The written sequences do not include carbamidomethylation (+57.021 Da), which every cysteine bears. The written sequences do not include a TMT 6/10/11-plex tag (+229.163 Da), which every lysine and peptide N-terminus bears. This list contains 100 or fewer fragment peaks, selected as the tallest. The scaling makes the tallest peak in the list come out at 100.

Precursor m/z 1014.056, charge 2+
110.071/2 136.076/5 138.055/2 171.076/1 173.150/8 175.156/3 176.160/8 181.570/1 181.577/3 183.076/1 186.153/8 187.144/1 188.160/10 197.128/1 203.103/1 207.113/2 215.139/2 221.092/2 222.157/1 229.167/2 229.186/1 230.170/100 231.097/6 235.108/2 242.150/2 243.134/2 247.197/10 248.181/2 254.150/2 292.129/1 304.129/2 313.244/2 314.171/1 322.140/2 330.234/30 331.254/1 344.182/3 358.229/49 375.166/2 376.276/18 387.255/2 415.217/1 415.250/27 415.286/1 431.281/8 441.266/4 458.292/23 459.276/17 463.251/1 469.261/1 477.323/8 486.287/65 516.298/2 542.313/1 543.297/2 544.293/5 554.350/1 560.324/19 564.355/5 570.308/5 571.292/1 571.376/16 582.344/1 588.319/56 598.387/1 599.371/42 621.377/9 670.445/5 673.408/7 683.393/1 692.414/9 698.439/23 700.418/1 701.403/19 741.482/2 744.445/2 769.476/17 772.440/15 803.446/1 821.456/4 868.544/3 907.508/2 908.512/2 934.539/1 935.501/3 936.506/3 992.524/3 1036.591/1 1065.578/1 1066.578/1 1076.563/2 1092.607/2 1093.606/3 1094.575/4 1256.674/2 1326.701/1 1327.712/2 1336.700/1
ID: QTEIAYGTLEAGSTK
Match confidence: 0.99
PTMs: only the fixed ones; Formula: C83[13C]8H149N19[15N]2O30; Matched intensity: 55%; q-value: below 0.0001; From protein: Glutamate receptor 1 (Gria1, P23818); Order not shown by the fragments: none
Peak annotations:
136.076: immonium Y
230.170: whole tag
292.129: int. AYG
304.129: int. YGT-H2O
314.171: int. EIA
322.140: int. YGT
330.234: a1
344.182: int. TEI
358.229: b1
376.276: y1
415.217: int. TEIA
431.281: a2
441.266: b2-H2O
459.276: b2
477.323: y2
560.324: a3
564.355: y3
570.308: b3-H2O
571.292: b3-NH3
588.319: b3
621.377: y4
673.408: a4
683.393: b4-H2O
692.414: y5
701.403: b4
744.445: a5
772.440: b5
803.446: y6-H2O
821.456: y6
907.508: a6
908.512: a6 isotope
934.539: y7
935.501: b6
936.506: b6 isotope
992.524: b7
1092.607: y9
1093.606: y9 isotope
1326.701: y11
1327.712: y11 isotope

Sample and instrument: Species: Mus musculus. Sample conditions: strain: C57BL/6J background; material: hippocampus; time: postnatal day 20; extract: total proteome (phospho-enrichment flow-through), high-pH reversed-phase fraction; tmt mix: 5 control and 5 Ndr1/2 double knockout hippocampi; fraction: high-pH fraction 4. Digestion enzyme: trypsin. Precursors were fragmented using HCD; instrument: Orbitrap Eclipse.